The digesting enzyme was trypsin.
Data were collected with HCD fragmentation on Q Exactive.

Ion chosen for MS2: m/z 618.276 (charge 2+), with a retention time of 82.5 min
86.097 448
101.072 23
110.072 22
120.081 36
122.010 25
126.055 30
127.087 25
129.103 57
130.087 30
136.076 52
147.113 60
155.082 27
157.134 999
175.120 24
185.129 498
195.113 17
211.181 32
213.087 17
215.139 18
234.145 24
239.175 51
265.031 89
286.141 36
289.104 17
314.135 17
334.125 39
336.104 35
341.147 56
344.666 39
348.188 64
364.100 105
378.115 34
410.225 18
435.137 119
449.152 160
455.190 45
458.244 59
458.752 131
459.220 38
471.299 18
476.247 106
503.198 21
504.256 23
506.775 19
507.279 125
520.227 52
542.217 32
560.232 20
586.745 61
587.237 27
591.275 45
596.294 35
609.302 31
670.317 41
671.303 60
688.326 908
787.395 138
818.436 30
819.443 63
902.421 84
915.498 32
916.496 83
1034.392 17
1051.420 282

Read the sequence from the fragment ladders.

At charge 2+, a precursor m/z of 618.276 gives a neutral mass of 1234.537 Da.

Starting from water plus a proton (19.018), the y series reads from the C-terminus:
y1 147.113: +128.095 = K
y2 234.145: +87.032 = S
y3 348.188: +114.043 = N
y4 476.247: +128.059 = Q
y5 591.275: +115.028 = D
y6 688.326: +97.051 = P
y7 787.395: +99.069 = V
y8 902.421: +115.026 = D
y9 1051.420: +148.999 = C(+45.99)
Spacing between the final y ion and MH+: 184.12 = possibly A + L/I (order not shown)

b ladder, read from the N-terminal end, beginning with a proton (1.007):
b2 185.129: +184.122 = possibly A + L/I (order not shown)
b3 334.125: +148.996 = C(+45.99)
b4 449.152: +115.027 = D

That gives {184.122}C(mmts)DVPDQNSK; these steps do not settle the rest.

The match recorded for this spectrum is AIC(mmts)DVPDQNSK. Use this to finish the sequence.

The gap of 184.122 is AI, calculated 184.121.
Its calculated mass is 1234.532 Da, and the precursor gives 1234.537.

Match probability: 99%
Fragment annotation: [(157.134, "a2"), (688.326, "y6"), (185.129, "b2"), (86.097, "immonium L/I"), (1051.420, "y9"), (449.152, "b4"), (787.395, "y7"), (476.247, "y4"), (364.100, "C(mmts)DV internal"), (265.031, "C(mmts)D internal"), (902.421, "y8"), (348.188, "y3"), (671.303, "y6-17"), (147.113, "y1"), (129.103, "y1-18"), (341.147, "PDQ internal"), (455.190, "PDQN internal"), (591.275, "y5"), (670.317, "y6-18"), (334.125, "b3"), (344.666, "y6^2"), (459.220, "y4-17"), (378.115, "IC(mmts)D internal"), (542.217, "PDQNS internal"), (130.087, "y1-17"), (234.145, "y2"), (101.072, "immonium Q"), (1034.392, "y9-17"), (213.087, "PD internal")]